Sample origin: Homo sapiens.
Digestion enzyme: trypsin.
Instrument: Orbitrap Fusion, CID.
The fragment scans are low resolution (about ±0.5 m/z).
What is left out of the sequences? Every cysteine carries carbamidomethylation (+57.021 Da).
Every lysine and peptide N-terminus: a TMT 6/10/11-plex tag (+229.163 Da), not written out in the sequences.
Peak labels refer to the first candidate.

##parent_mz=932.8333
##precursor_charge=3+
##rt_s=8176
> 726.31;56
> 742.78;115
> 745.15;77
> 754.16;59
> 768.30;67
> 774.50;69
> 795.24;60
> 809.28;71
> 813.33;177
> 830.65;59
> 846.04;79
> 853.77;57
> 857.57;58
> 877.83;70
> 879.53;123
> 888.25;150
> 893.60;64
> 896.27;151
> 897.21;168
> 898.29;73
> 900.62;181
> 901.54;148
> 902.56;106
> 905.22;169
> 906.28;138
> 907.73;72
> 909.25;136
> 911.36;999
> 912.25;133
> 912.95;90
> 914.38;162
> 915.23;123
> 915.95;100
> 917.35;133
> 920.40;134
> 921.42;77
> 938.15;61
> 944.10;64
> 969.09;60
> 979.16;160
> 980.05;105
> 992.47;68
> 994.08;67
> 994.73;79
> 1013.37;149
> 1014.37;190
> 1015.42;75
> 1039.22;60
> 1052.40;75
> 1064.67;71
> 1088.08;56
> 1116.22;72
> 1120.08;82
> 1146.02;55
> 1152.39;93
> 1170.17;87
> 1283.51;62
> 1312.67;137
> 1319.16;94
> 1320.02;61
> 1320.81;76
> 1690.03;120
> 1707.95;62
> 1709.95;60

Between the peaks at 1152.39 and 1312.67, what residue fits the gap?
For a gap of 160.28, the match is cysteine (C) with carbamidomethylation, with residue mass 160.03.

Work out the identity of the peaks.
- y12(2+), 742.78
- y14(2+) +LC, 879.53
- y15(2+) +E, 944.10
- y16(2+) +P, 992.47
- y18(2+) +GS, 1064.67
- b6, 726.31
- b7 +S, 813.33
- b10 +PEL, 1152.39
- b11 +C, 1312.67
- b16(2+), 909.25
- b17(2+) +G, 938.15
- y10-NH3, 1283.51
- b16-H2O(2+), 900.62

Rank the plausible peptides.
AASPLGSPELCPSALHGLSQAM(+15.99)K
Match confidence: 99%

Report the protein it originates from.
Focadhesin (FOCAD, Q5VW36), residues 1496 to 1518.